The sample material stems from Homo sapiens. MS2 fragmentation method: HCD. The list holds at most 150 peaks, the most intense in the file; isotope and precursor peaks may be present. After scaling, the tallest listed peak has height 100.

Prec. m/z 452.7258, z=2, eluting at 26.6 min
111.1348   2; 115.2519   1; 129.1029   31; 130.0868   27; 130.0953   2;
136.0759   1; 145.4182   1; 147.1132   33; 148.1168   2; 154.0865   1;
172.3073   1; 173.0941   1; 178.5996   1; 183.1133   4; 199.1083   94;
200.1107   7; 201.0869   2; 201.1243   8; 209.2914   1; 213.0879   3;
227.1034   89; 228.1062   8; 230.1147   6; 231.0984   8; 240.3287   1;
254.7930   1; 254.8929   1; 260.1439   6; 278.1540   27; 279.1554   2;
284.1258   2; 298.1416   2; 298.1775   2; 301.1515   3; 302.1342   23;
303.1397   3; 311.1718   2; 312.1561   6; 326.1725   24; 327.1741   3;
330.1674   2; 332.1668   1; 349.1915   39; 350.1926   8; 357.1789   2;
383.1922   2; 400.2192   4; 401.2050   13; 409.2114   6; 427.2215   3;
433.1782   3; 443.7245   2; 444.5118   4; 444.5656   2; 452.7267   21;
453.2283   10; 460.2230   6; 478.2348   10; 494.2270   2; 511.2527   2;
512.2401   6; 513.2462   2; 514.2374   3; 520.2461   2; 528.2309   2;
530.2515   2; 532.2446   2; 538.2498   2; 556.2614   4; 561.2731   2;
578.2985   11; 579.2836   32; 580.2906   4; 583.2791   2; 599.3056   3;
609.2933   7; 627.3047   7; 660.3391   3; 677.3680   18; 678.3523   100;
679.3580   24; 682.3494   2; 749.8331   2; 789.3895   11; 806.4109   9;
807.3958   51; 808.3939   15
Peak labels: 147.1132 (y1), 278.1540 (y2), 349.1915 (y3), 478.2348 (y4), 579.2836 (y5), 678.3523 (y6), 807.3958 (y7), 227.1034 (b2), 326.1725 (b3), 427.2215 (b4), 556.2614 (b5), 627.3047 (b6), 129.1029 (y1-H2O), 130.0868 (y1-NH3), 260.1439 (y2-H2O), 332.1668 (y3-NH3), 460.2230 (y4-H2O), 561.2731 (y5-H2O), 660.3391 (y6-H2O), 789.3895 (y7-H2O), 409.2114 (b4-H2O), 538.2498 (b5-H2O), 609.2933 (b6-H2O), 199.1083 (a2), 298.1775 (a3), 599.3056 (a6), 443.7245 (parent-H2O 2+), 452.7267 (parent 2+), 173.0941 (int. Q[Deamidated]A-CO), 183.1133 (int. VT-H2O), 201.0869 (int. Q[Deamidated]A), 201.1243 (int. VT), 213.0879 (int. TQ[Deamidated]-H2O), 231.0984 (int. TQ[Deamidated]), 284.1258 (int. TQ[Deamidated]A-H2O), 302.1342 (int. TQ[Deamidated]A), 312.1561 (int. EVT-H2O), 330.1674 (int. EVT), 401.2050 (int. VTQ[Deamidated]A), 433.1782 (int. TQ[Deamidated]AM), 148.1168 (y1 13C), 200.1107 (a2 13C), 228.1062 (b2 13C), 279.1554 (y2 13C), 303.1397 (int. TQ[Deamidated]A 13C), 327.1741 (b3 13C), 350.1926 (y3 13C), 453.2283 (parent 2+ 13C), 580.2906 (y5 13C), 679.3580 (y6 13C), 808.3939 (y7 13C)
First choice: PEVTQ[Deamidated]AMK - 99%
Formula: C38H65N9O14S | Error: -0.1 ppm | Bond coverage: 7 of 7 | Species: Homo sapiens | Measured neutral mass: 903.437 Da